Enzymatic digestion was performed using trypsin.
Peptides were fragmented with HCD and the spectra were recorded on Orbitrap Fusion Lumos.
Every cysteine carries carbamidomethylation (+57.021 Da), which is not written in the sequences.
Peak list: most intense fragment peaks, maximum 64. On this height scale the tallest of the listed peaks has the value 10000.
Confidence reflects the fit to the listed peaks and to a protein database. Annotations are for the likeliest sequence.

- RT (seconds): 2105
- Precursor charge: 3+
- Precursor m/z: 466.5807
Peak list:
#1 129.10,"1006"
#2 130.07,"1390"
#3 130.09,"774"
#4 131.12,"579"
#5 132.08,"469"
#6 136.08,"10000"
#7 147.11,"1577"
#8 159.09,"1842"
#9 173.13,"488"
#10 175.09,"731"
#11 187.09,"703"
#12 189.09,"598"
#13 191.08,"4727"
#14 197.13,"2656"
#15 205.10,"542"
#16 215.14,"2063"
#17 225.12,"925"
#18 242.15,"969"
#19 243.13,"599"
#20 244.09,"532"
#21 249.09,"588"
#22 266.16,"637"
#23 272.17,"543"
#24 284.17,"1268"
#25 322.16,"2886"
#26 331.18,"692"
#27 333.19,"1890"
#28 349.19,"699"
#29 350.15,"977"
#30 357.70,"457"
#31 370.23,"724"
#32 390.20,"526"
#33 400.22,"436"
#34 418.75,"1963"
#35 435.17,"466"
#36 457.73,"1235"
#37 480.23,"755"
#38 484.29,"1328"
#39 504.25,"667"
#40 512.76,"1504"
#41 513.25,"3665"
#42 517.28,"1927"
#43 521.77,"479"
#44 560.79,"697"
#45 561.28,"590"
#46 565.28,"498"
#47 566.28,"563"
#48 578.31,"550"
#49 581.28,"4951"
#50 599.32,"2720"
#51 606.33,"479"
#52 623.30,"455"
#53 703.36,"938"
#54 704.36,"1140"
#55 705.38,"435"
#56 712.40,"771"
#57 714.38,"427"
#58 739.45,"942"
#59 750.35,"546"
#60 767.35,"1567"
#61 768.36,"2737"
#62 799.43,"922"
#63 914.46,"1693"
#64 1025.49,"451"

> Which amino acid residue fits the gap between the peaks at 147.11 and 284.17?
Spacing 137.06 -> histidine (H), residue mass 137.06.

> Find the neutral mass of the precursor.
The m/z less the proton mass (1.00728), all multiplied by 3, is 1396.720 Da.

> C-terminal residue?
Lysine, written K.

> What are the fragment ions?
{"y_1": 147.11, "y_2": 284.17, "y_4": 484.29, "y_6": 712.40, "y_7^2+": 400.22, "y_8^2+": 457.73, "y_9^2+": 521.77, "y_10^2+": 578.31, "b_2": 243.13, "b_5": 599.32, "b_7": 799.43, "b_8": 914.46, "y_1-H2O": 129.10, "y_1-NH3": 130.09, "y_2-H2O": 266.16, "y_9-NH3": 1025.49, "y_9-H2O^2+": 512.76, "y_9-NH3^2+": 513.25, "b_2-H2O": 225.12, "a_2": 215.14}

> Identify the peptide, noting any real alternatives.
ELLQDSLDSLHK [99%]

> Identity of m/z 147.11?
m/z 147.11 is y_1: the last residue (K), charge 1+.

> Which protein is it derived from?
Pectinesterase inhibitor domain-containing protein (At3g62820, A0A384KS64), residues 105 to 116; it is shared, with other genes numbering 3.

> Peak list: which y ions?
y1, y2, y4, y6, y7, y8, y9 and y10.

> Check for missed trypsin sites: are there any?
It has none.